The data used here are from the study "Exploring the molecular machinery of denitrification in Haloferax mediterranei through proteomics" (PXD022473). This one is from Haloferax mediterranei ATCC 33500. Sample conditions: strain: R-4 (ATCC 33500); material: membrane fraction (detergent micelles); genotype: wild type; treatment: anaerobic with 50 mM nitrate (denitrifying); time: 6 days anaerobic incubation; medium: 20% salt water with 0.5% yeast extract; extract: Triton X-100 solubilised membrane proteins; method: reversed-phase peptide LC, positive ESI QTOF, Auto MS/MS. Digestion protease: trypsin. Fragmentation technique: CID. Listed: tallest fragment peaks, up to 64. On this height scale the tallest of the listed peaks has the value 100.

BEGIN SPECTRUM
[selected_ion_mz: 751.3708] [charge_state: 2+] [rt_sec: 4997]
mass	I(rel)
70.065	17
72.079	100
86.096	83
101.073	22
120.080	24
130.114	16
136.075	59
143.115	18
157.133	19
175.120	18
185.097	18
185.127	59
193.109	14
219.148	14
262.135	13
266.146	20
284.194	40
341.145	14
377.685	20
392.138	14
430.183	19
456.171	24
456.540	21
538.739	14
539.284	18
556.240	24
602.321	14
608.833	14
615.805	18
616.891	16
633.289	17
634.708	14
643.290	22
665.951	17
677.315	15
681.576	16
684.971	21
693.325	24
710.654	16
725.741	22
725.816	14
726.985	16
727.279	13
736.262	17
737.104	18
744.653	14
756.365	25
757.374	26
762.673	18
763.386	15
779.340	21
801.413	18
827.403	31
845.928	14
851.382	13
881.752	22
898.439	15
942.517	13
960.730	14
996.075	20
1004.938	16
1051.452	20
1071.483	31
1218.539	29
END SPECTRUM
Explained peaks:
* 175.120 = y1 +R
* 643.290 = y5
* 756.365 = y6 +L
* 827.403 = y7 +A
* 1071.483 = y9 +DE
* 1218.539 = y10 +F
* 185.127 = b2 +IA
* 284.194 = b3 +V
* 157.133 = a2
* 72.079 = imm(V)
* 86.096 = imm(L/I)
* 120.080 = imm(F)
* 136.075 = imm(Y)
Peptide matches:
1. IAVFDEALSMSYR 99%
Chemical formula: C67H104N16O21S
Explained intensity: 38%
Bonds covered: 7 of 12
From protein: Rpa-associated protein (HFX_1414, I3R4G4)
Measured neutral mass: 1500.727 Da
Order not shown by the fragments: I1-A2, D5-E6, S9-Y12